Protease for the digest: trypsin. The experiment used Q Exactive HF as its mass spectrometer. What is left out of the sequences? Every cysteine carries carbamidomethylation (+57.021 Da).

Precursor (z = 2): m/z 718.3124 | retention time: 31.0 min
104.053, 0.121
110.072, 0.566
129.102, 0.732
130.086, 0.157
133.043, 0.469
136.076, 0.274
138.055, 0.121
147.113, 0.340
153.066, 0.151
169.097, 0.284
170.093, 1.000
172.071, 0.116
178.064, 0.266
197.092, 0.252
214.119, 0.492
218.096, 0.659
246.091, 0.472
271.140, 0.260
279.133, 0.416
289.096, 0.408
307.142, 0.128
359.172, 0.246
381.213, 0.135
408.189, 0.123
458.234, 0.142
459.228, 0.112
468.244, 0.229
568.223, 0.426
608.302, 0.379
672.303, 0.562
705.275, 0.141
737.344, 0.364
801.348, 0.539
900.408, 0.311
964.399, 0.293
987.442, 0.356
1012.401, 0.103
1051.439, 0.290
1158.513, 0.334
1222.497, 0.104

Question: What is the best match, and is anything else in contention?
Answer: VNGNSYEGM(+15.99)SSFK
Certainty: 0.99
Could also be: none close

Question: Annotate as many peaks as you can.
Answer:
104.053 → immonium M
129.102 → y1-H2O
130.086 → y1-NH3
136.076 → immonium Y
147.113 → y1
197.092 → b2-NH3
214.119 → b2
271.140 → b3
381.213 → y3
468.244 → y4
608.302 → y6-CH4SO
672.303 → y6
737.344 → y7-CH4SO
801.348 → y7
900.408 → y8-CH4SO
964.399 → y8
987.442 → y9-CH4SO
1051.439 → y9
1222.497 → y11

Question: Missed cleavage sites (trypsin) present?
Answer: Zero.